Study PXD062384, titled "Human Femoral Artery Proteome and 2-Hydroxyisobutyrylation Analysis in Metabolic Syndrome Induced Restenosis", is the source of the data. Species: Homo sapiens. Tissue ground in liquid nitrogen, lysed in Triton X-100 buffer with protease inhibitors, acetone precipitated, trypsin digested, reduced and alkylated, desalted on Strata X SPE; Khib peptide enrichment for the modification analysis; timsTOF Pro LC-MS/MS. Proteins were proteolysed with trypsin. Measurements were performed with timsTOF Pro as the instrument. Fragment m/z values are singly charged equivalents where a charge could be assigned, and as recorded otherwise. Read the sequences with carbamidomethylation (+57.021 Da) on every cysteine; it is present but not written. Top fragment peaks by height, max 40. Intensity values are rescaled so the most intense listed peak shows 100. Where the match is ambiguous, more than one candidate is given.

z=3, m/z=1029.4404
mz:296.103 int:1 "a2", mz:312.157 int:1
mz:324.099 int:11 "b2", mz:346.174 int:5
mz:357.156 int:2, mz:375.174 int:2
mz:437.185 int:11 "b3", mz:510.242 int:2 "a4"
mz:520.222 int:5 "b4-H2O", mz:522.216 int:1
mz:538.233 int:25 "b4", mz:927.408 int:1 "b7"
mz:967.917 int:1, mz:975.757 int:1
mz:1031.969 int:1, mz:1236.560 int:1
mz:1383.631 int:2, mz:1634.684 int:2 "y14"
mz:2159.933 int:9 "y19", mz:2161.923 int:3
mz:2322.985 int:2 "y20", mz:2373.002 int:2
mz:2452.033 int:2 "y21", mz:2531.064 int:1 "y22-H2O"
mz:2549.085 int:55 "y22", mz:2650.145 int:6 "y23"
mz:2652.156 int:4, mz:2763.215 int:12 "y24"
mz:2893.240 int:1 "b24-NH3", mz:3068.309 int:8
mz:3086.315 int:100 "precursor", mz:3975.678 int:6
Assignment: YCLTPEYPELGEPAHN(deam)HHAHN(deam)YYNSA
Conf.: 0.30
Runners-up: YCLTPEYPELGEPAHNHHAHN(deam)YYN(deam)SA (0.25); YCLTPEYPELGEPAHN(deam)HHAHNYYN(deam)SA (0.25)
Too few site-determining ions to place the modification firmly.
From protein: Calponin-1 (CNN1, P51911)